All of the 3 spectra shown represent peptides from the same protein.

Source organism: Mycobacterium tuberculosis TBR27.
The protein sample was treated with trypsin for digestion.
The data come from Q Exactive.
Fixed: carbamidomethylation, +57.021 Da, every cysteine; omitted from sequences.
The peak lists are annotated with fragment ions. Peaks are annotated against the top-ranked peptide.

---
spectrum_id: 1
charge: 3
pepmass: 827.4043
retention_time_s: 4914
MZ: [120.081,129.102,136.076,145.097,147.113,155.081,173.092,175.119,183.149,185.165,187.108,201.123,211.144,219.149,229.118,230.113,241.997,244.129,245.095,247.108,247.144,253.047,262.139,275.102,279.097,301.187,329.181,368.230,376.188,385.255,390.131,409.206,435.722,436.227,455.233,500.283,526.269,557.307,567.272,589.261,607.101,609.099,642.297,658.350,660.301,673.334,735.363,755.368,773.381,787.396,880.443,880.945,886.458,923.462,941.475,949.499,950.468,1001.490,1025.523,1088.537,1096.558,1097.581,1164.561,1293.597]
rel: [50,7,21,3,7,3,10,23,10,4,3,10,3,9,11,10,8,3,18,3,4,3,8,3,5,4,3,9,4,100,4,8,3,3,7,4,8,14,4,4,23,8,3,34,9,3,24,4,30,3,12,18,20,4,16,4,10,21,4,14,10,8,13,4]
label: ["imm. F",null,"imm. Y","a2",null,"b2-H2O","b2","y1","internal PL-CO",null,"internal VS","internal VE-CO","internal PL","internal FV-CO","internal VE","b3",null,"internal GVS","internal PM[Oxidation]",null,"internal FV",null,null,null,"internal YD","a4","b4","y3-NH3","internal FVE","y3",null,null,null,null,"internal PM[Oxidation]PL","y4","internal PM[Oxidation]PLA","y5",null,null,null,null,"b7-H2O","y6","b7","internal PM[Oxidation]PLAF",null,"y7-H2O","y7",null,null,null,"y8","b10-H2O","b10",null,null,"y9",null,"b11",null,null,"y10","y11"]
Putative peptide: TAGVSPM[Oxidation]PLAFVEYDLDTGDPLR
Confidence: 99%

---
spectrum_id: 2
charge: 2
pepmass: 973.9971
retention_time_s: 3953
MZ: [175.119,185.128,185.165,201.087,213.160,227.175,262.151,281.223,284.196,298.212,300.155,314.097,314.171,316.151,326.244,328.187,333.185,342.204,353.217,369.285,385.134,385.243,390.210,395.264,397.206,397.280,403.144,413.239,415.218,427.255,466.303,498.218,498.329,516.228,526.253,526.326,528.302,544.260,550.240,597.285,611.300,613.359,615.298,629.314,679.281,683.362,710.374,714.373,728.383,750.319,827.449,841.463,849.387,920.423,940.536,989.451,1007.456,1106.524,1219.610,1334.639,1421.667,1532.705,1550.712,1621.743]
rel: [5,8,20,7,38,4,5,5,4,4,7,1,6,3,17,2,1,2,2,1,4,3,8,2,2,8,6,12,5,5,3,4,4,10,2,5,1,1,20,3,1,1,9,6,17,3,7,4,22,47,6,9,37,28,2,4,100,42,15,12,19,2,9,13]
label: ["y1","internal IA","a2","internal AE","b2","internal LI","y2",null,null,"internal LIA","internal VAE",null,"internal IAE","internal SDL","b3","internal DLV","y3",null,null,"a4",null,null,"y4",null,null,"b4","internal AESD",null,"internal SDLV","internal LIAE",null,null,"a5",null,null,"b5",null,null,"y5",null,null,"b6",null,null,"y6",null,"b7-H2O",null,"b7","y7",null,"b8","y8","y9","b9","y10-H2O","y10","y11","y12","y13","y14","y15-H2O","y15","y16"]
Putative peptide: VLIAESDLVSAVAECGASR
Confidence: 99%

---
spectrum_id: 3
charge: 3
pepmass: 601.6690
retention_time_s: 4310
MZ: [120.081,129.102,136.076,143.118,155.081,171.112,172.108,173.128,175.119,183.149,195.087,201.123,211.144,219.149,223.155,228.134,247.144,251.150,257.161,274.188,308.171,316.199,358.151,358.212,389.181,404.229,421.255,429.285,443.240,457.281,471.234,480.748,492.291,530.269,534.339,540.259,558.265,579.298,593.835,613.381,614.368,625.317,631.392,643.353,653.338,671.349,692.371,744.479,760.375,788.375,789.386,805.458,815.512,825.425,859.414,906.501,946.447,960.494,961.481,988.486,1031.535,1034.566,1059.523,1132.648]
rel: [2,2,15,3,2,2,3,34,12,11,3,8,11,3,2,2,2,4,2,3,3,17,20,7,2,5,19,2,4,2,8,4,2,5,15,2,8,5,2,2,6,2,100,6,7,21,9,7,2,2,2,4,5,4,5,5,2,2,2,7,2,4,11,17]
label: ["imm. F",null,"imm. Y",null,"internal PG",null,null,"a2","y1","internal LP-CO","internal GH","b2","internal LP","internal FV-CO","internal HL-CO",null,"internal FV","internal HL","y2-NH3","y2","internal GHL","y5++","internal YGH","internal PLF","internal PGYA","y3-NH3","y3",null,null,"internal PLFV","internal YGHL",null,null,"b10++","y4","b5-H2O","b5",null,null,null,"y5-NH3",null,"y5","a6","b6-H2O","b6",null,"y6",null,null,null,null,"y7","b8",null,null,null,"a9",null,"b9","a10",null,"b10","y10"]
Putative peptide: TVYGHLPGYALPLFVR
Confidence: 99%

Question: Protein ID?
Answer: Medium/long-chain-fatty-acid--CoA ligase FadD6 (fadD6, O05307).

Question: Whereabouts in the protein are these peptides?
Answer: VLIAESDLVSAVAECGASR (147-165), TAGVSPMPLAFVEYDLDTGDPLR (364-386), TVYGHLPGYALPLFVR (522-537).

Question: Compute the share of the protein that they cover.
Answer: 10% of the protein: 58 of 597 residues.